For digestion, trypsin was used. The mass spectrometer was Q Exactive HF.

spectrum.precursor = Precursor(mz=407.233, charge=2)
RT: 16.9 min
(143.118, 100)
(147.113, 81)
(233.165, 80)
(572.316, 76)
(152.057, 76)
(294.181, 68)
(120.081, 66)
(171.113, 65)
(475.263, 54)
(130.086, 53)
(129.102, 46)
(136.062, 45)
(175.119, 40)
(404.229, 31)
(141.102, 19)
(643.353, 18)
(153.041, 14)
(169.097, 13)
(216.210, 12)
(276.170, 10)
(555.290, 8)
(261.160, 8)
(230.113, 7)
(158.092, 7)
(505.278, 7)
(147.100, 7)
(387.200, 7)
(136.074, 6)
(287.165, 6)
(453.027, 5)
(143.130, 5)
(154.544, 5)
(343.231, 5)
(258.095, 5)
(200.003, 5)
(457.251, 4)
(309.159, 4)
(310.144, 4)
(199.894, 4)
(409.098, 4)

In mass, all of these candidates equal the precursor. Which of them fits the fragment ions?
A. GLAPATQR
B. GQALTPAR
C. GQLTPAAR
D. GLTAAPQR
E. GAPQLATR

The answer is A. Matched b and y ions per candidate: 6 for A, 1 for B, 1 for C, 3 for D and 2 for E.

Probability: 99%
Peak assignments:
175.119  y1
404.229  y3
475.263  y4
572.316  y5
643.353  y6
171.113  b2
158.092  y1-17
387.200  y3-17
457.251  y4-18
555.290  y5-17
143.118  a2